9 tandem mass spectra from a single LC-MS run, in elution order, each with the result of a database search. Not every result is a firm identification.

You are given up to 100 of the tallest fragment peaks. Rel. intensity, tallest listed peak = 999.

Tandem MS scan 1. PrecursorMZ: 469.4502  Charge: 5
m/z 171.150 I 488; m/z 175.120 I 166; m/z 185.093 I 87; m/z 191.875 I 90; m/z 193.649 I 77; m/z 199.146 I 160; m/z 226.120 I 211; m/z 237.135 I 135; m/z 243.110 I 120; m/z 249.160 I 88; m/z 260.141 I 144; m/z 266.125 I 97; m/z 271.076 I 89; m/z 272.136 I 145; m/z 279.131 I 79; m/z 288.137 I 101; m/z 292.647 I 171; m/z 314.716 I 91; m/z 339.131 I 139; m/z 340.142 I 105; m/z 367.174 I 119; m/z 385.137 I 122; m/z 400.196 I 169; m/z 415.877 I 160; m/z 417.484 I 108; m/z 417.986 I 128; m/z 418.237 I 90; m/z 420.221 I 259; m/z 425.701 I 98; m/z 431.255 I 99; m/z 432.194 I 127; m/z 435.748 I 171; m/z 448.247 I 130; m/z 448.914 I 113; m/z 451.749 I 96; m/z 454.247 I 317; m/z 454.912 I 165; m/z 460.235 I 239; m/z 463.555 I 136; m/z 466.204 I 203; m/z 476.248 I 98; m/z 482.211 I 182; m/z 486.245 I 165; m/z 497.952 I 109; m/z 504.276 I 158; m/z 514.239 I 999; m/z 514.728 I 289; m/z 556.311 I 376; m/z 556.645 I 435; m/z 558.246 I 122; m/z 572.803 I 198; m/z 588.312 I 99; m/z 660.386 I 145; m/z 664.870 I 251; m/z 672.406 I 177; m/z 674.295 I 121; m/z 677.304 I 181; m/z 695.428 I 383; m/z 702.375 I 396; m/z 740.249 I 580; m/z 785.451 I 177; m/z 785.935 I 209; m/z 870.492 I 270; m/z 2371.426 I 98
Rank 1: RDQNYPGAIAIHHPNVAEK(+57.02)R, 0.20 / RDQNYPGAIAIHHPNVAE(+57.02)KR, 0.15
These differ only in where the modification sits.
Peak identities, assuming the first: 175.120: y_1, 226.120: int. PGA, 272.136: b_2, 400.196: b_3, 432.194: int. NYPG, 435.748: y_7 2+, 486.245: a_4, 504.276: y_8 2+, 514.239: b_4, 556.311: y_15 3+, 556.645: y_15 3+ isotope, 572.803: y_9 2+, 664.870: y_11 2+, 677.304: b_5, 785.451: y_14 2+, 870.492: y_7

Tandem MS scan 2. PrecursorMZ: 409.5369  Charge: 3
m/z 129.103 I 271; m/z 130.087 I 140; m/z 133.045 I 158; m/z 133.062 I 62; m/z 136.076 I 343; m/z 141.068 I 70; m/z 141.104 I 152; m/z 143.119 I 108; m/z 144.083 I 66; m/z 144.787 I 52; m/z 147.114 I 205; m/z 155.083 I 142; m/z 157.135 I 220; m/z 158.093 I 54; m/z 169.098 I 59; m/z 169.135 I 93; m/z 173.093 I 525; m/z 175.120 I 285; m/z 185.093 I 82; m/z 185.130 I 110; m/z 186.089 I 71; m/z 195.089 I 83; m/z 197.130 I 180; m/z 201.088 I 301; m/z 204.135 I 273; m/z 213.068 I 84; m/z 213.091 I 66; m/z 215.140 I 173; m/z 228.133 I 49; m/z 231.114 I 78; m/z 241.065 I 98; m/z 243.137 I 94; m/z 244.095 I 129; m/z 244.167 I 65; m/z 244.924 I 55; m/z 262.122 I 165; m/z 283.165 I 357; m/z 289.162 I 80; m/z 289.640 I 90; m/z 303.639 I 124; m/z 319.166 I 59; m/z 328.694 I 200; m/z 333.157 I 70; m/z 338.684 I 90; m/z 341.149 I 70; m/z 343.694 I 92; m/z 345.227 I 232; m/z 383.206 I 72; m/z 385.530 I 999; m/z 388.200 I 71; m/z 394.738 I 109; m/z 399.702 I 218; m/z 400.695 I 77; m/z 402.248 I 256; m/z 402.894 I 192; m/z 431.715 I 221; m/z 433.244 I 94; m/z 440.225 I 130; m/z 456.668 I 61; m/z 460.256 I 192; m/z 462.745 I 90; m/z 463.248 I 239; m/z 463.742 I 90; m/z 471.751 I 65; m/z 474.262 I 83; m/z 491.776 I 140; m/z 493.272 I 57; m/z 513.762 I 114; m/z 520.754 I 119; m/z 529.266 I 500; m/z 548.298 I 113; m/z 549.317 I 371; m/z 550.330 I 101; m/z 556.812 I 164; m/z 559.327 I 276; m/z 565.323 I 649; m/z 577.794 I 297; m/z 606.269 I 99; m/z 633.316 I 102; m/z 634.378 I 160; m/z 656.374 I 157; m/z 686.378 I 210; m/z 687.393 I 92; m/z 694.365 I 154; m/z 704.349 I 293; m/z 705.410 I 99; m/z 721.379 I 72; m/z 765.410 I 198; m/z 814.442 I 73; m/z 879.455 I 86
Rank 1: AEFNAEPH(+57.02)VR, 0.70
Peak identities: 158.093: y_1-NH3, 173.093: a_2, 175.120: y_1, 201.088: b_2, 283.165: y_4 2+, 333.157: int. FNA, 338.684: y_5-H2O 2+, 383.206: y_6 2+, 431.715: y_7-NH3 2+, 440.225: y_7 2+, 513.762: y_8 2+, 548.298: y_4-NH3, 565.323: y_4, 694.365: y_5, 765.410: y_6, 879.455: y_7

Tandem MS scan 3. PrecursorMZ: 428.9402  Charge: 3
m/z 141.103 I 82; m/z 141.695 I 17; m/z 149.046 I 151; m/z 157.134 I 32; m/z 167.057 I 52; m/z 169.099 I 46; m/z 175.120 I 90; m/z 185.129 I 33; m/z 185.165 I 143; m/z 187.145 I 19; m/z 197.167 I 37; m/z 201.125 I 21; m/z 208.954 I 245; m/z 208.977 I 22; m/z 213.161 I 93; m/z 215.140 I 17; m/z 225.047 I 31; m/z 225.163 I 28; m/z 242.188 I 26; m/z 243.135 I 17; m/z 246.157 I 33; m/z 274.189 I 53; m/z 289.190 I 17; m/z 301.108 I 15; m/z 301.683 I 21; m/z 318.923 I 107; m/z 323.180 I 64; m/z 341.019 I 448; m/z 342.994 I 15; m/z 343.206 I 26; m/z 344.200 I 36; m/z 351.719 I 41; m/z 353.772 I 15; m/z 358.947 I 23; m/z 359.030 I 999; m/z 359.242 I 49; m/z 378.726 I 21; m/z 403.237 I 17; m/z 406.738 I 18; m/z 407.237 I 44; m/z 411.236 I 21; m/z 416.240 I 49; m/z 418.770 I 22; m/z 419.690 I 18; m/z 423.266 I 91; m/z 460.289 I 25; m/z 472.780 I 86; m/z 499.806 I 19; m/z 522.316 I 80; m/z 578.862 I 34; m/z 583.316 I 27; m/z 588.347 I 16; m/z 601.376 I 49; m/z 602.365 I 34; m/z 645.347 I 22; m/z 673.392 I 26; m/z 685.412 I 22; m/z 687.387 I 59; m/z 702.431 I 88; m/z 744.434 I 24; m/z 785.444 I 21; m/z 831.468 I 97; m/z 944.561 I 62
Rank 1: KLVLETGK(+57.02)IAR, 0.75
Peak identities: 175.120: y_1, 225.163: b_2-NH3, 242.188: b_2, 246.157: y_2, 343.206: y_6-NH3 2+, 351.719: y_6 2+, 359.242: y_3, 407.237: y_7-H2O 2+, 416.240: y_7 2+, 423.266: p-NH3 3+, 472.780: y_8 2+, 522.316: y_9 2+, 578.862: y_10 2+, 601.376: y_5, 685.412: y_6-NH3, 702.431: y_6, 831.468: y_7, 944.561: y_8

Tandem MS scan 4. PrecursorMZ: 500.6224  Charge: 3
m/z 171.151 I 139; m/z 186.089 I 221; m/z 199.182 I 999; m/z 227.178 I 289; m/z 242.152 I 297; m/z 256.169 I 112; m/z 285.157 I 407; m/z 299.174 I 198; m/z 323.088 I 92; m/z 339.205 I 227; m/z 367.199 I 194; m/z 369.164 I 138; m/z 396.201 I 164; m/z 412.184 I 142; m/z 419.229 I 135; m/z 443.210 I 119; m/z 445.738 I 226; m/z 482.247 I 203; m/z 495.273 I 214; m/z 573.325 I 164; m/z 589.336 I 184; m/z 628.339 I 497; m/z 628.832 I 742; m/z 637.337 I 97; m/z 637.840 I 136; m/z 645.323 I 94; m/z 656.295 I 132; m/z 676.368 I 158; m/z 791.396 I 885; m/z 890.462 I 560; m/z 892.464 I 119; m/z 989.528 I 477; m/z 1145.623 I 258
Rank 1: ILQGVVVSDK(+57.02)QEK, 0.50 / ILQGVVVSDKQE(+57.02)K, 0.20
These differ only in where the modification sits.
Peak identities, assuming the first: 186.089: int. QG, 199.182: a_2, 227.178: b_2, 242.152: int. LQ, 256.169: int. GVV, 285.157: int. QGV, 299.174: int. LQG, 396.201: y_6 2+, 445.738: y_7 2+, 495.273: y_8 2+, 589.336: y_4, 628.339: y_11-H2O 2+, 628.832: y_11-NH3 2+, 637.337: y_11 2+, 637.840: y_11 2+ isotope, 791.396: y_6, 890.462: y_7, 989.528: y_8, 1145.623: y_10

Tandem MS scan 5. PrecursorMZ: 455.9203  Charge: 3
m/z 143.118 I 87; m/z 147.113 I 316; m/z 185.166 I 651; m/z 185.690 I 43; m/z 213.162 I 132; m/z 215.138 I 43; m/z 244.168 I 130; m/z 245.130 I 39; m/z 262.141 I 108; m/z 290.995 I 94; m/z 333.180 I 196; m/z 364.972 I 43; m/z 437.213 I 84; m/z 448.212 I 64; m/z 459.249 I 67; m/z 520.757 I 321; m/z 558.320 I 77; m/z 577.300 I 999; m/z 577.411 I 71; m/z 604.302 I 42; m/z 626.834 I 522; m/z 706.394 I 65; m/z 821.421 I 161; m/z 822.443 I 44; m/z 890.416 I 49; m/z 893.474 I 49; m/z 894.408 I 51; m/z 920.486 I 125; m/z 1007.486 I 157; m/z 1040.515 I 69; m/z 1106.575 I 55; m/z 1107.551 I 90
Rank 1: IVIEH(+57.02)LGVDADK, 0.40 / IVIE(+57.02)HLGVDADK, 0.30
These differ only in where the modification sits.
Peak identities, assuming the first: 147.113: y_1, 185.166: a_2, 213.162: b_2, 262.141: y_2, 333.180: y_3, 448.212: y_4, 520.757: y_9 2+, 577.300: y_10 2+, 604.302: y_6, 626.834: y_11 2+, 1040.515: y_9

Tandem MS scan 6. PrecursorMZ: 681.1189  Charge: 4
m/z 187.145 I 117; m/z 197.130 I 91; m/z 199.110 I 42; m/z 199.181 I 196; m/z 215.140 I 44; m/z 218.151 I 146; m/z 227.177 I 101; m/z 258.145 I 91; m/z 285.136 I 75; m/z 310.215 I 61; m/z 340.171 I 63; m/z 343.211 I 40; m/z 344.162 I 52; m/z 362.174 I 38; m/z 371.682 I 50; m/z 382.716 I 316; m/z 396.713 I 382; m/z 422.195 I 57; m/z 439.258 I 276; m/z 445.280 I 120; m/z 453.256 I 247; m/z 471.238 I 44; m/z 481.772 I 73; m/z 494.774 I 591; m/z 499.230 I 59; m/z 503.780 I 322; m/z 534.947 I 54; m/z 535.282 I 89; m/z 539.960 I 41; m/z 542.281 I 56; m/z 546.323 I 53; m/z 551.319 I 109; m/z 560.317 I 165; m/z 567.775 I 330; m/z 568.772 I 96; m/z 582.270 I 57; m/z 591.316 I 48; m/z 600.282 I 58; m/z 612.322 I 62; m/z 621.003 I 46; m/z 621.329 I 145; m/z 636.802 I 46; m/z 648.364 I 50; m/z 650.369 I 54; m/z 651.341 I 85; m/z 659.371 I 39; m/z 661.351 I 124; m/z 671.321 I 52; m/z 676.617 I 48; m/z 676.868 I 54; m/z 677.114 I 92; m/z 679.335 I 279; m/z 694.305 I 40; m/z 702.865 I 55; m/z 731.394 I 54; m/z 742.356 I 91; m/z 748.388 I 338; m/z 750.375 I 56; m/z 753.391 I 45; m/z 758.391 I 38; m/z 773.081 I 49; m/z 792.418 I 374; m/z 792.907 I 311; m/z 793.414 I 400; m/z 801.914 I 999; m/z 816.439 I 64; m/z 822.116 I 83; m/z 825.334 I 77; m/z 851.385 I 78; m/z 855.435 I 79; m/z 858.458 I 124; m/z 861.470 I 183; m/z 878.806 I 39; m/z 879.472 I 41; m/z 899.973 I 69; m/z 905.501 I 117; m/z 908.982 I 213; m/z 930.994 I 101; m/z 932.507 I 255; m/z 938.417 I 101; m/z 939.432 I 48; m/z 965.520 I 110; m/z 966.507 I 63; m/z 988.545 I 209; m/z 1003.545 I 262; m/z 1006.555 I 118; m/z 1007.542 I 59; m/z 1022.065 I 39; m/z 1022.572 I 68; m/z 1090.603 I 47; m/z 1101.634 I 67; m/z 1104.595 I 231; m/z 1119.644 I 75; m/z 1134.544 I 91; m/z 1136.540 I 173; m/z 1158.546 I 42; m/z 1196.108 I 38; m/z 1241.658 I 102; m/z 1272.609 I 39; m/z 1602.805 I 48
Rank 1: unknown

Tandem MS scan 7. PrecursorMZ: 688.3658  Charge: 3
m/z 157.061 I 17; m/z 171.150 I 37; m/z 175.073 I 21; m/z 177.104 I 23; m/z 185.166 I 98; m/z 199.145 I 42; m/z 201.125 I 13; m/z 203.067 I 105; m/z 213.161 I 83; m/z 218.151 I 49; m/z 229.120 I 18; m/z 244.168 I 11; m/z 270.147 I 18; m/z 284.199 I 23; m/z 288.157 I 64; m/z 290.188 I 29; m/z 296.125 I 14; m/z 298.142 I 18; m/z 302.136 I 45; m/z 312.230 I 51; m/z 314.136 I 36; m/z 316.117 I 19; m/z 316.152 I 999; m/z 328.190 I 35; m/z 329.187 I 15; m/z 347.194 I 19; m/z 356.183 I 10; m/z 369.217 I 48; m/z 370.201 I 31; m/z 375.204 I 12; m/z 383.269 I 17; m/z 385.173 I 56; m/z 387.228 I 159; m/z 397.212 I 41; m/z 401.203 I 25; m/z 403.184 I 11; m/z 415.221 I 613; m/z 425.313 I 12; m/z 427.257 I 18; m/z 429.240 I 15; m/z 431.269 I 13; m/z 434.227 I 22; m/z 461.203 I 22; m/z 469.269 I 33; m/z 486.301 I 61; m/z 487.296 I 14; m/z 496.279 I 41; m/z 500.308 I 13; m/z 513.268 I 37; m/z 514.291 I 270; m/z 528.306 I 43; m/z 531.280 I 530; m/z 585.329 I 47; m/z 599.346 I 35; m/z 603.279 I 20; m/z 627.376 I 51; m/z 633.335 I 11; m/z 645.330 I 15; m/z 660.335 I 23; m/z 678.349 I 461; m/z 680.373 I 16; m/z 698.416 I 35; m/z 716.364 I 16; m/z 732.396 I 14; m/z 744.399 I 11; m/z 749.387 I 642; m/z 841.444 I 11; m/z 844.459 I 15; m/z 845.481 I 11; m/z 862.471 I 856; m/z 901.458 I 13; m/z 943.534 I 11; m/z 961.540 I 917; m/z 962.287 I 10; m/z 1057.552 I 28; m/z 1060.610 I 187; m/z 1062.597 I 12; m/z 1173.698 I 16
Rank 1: AVPVGEAM(+15.99)VAC(+57.02)VLADQFLR via the M+1 peak, 0.45
Peak identities: 375.204: y_6 2+, 660.335: y_5-H2O, 678.349: y_5, 749.387: y_6, 844.459: y_7-H2O, 862.471: y_7, 943.534: y_8-H2O, 961.540: y_8

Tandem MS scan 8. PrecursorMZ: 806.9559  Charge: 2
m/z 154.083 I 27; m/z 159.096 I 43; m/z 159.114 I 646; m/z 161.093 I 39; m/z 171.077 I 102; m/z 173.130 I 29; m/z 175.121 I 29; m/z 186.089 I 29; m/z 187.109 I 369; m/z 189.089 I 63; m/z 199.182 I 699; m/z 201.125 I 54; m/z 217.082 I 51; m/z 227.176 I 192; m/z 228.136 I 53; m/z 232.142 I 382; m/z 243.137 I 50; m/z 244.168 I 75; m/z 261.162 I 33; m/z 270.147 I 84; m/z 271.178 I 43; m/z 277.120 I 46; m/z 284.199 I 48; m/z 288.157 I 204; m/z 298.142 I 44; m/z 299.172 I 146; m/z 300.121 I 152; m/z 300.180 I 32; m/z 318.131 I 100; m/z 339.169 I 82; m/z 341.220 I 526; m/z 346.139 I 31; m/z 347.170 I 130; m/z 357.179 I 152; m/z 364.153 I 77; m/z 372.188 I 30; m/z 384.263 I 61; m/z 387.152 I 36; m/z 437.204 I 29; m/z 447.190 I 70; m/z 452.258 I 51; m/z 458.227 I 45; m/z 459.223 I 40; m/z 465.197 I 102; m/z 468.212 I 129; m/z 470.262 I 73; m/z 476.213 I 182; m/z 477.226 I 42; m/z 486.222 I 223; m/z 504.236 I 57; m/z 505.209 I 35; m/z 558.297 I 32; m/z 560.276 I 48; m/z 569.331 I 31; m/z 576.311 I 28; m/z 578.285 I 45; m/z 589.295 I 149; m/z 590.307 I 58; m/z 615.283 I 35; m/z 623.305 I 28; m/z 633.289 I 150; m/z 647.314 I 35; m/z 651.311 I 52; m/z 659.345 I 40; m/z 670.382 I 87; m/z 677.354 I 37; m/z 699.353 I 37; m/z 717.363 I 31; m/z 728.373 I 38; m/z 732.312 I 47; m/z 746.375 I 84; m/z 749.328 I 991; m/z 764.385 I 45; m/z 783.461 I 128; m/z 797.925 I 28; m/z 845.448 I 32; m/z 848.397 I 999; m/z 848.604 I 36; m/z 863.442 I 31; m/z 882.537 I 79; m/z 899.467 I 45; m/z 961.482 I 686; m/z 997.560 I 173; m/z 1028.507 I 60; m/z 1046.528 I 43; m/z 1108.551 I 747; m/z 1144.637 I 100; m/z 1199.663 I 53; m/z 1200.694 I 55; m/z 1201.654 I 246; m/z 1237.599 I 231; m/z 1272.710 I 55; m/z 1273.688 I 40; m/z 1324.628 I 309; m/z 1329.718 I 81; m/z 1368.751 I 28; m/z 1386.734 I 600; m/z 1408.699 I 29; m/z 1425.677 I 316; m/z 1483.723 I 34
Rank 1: IIGGAGFDVLTVEPPK, 0.99
Theoretical neutral mass: 1611.8872 Da | Matched intensity: 25% | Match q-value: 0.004 | Residues the ladder does not order: E13-P14, P15-K16
Peak identities: 186.089: int. GGA, 199.182: a_2, 227.176: b_2, 228.136: int. IGG, 244.168: y_2, 284.199: b_3, 299.172: int. IGGA, 341.220: b_4, 452.258: y_4-H2O, 470.262: y_4, 569.331: y_5, 670.382: y_6, 783.461: y_7, 882.537: y_8, 997.560: y_9, 1144.637: y_10, 1201.654: y_11, 1329.718: y_13, 1386.734: y_14

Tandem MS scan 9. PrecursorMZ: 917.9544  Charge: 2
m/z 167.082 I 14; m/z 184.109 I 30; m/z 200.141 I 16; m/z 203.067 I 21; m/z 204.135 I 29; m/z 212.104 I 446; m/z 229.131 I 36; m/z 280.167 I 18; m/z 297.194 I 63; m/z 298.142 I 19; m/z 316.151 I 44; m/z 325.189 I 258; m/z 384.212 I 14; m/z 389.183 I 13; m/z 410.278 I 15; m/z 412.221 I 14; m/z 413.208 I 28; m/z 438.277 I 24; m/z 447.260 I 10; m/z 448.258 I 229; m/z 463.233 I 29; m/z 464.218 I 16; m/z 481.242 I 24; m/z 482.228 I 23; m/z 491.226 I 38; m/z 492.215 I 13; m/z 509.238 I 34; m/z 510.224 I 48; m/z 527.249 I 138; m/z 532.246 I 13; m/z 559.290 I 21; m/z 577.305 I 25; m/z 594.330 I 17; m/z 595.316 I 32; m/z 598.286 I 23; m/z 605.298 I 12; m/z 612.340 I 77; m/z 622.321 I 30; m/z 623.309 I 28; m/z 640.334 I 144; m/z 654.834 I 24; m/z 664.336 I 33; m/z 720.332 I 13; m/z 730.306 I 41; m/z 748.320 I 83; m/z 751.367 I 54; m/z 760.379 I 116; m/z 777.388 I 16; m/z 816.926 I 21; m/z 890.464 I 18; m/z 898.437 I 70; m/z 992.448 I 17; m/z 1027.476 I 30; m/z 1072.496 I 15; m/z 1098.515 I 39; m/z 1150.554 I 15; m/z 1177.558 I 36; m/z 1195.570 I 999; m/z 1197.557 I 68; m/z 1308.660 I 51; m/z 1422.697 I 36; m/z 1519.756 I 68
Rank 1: no reliable match

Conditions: The study's record names Methylocystis rosea SV97 and Methylocapsa palsarum. The sample: strain: MG08; material: cells from filter culture. Enzymatic digestion was performed using trypsin. MS/MS on Orbitrap Exploris 480, fragmentation by HCD.